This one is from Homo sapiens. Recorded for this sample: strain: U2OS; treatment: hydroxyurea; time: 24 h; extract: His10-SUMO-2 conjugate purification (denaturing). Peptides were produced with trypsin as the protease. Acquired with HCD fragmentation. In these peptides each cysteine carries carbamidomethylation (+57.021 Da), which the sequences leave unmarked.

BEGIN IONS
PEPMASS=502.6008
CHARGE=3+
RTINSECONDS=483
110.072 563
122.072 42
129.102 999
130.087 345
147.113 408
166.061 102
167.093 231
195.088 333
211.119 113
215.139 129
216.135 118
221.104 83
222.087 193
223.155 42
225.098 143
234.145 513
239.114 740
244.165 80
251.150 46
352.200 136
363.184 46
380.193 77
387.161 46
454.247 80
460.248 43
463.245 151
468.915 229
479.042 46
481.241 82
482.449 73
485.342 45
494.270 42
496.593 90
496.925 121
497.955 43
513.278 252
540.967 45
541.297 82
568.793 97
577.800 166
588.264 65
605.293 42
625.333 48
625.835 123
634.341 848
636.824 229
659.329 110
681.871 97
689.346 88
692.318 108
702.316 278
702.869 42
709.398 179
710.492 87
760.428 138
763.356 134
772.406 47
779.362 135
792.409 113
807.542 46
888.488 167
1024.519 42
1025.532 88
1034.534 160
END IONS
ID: THLEHQQRIESK (prob. 0.99)
Formula: C63H104N22O21 | Theoretical neutral mass: 1504.7746 Da | Bonds covered: 9 of 11 | From protein: Centromere protein U (CENPU, Q71F23) | Protein's organism: Homo sapiens | Observed mass: 1504.781 Da | Order not fixed by the main ion series: Q7-I9
Fragment ions: 110.072 (H immonium), 129.102 (y1-H2O), 130.087 (y1-NH3), 147.113 (y1), 211.119 (a2), 216.135 (y2-H2O), 221.104 (b2-H2O), 223.155 (int(HL-CO)), 234.145 (y2), 239.114 (b2), 251.150 (int(HL)), 352.200 (b3), 363.184 (y3), 380.193 (int(HLE)), 468.915 (y11^3), 481.241 (b4), 496.593 (prec-H2O^3), 496.925 (prec-NH3^3), 513.278 (y8^2), 568.793 (y9-H2O^2), 577.800 (y9^2), 625.333 (y10-H2O^2), 634.341 (y10^2), 636.824 (b10^2), 702.869 (y11^2), 760.428 (y6), 888.488 (y7)